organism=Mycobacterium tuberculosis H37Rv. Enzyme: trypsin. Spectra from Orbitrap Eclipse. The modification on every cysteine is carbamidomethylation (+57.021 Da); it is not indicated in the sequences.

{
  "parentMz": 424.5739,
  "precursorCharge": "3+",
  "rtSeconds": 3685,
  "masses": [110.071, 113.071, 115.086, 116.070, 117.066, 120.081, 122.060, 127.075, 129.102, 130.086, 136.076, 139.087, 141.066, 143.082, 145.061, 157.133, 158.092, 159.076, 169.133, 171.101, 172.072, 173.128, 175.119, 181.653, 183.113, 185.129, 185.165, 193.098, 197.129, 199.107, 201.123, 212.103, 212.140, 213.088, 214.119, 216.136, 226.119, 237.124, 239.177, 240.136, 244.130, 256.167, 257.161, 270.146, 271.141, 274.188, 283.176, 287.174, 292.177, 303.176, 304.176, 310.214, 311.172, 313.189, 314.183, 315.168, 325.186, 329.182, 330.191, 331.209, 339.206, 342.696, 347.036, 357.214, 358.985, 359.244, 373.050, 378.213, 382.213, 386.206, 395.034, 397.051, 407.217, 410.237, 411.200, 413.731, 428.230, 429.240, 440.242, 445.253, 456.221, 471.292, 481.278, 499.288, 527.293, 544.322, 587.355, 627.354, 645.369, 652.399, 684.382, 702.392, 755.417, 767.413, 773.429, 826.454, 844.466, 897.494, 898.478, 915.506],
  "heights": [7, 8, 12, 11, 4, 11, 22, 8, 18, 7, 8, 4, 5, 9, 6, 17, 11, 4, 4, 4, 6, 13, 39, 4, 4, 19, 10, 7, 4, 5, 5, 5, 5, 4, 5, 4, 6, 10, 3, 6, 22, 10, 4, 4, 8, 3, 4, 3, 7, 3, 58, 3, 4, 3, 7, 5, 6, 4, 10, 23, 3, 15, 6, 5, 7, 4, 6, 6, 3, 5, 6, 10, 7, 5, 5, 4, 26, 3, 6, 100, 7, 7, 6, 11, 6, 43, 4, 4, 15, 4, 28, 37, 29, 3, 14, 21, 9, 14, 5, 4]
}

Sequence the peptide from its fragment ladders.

The precursor ion (m/z 424.5739, charge 3+) has a neutral mass of 1270.700 Da.

From the C-terminus, the y series, with water plus one proton (19.018) as its origin:
y1 175.119: +156.101 = R
y2 274.188: +99.069 = V
y3 331.209: +57.021 = G
y4 445.253: +114.044 = N
y5 544.322: +99.069 = V
y6 645.369: +101.047 = T
y7 702.392: +57.023 = G
y8 773.429: +71.037 = A
y9 844.466: +71.037 = A
y10 915.506: +71.040 = A
MH+ minus the last y ion: 356.20 = residues not identified by this step

Stepping through the b ions from the N-terminus, beginning from a proton (1.007):
b2 145.061: +144.054 = a gap that fits G + S (order open)
b3 244.130: +99.069 = V
b4 357.214: +113.084 = L/I
b6 499.288: +142.074 = perhaps A + A

Putting the steps together: <gap 144.054>VLAAAGTVNGVR. This is not a full sequence. I and L are not distinguished.

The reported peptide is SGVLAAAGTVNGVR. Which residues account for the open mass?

144.054 = SG (calculated 144.053)
Total: 1270.699 Da calculated, 1270.700 Da from the precursor.

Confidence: confident
Explained peaks:
ion	m/z
int AA-CO	115.086
a2	117.066
int GT-H2O	141.066
int AA	143.082
b2	145.061
int LA-CO	157.133
y1-NH3	158.092
int GT	159.076
int NG	172.072
int TV-CO	173.128
y1	175.119
int TV-H2O	183.113
int LA	185.129
int TV	201.123
int VN	214.119
a3	216.136
b3-H2O	226.119
b3	244.130
int LAA	256.167
y2-NH3	257.161
int VNG	271.141
y2	274.188
y3-NH3	314.183
int TVN	315.168
int AGTV	329.182
y3	331.209
b4-H2O	339.206
y7-H2O++	342.696
b4	357.214
y8-H2O++	378.213
b5-H2O	410.237
y9-H2O++	413.731
y4-NH3	428.230
y4	445.253
a6	471.292
b6-H2O	481.278
b6	499.288
y5-NH3	527.293
y5	544.322
y6	645.369
y7-H2O	684.382
y7	702.392
y8-H2O	755.417
y8	773.429
y9-H2O	826.454
y9	844.466
y10-H2O	897.494
y10-NH3	898.478
y10	915.506